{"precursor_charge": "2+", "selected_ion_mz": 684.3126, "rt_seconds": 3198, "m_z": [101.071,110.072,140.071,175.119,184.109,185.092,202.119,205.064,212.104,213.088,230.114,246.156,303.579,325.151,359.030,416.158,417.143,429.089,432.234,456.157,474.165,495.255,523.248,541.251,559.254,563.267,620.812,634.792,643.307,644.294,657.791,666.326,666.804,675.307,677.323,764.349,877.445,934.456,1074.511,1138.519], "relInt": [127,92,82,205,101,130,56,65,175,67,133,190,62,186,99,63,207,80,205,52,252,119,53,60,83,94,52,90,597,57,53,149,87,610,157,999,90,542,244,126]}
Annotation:
101.071 → a1
175.119 → y1
202.119 → a2
205.064 → internal GM[Oxidation]
212.104 → b2-H2O
213.088 → b2-NH3
230.114 → b2
246.156 → y2
416.158 → b4-H2O
417.143 → b4-NH3
432.234 → y3
474.165 → b5-NH3
541.251 → y9 2+
563.267 → y4
675.307 → p-H2O 2+
677.323 → y5
764.349 → y6
877.445 → y7
934.456 → y8
1074.511 → y10-CH4SO
1138.519 → y10
Peptide matches:
* QTGM[Oxidation]GISNMWAR (prob. 99%)
Modified residues: oxidation on M4
Elemental formula: C56H90N18O18S2
Mass error: -1.1 ppm
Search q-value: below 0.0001
Protein's organism: Bos taurus
Measured neutral mass: 1366.611 Da
Order not fixed by the main ion series: Q1-T2

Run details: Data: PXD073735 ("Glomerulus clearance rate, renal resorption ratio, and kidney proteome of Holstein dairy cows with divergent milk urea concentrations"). Sample from Bos taurus. Sample details: strain: German Holstein; material: kidney cortex and medulla; medium: total mixed ration, 15% crude protein. Peptides were produced with trypsin as the protease. Instrument for these spectra: Q Exactive HF.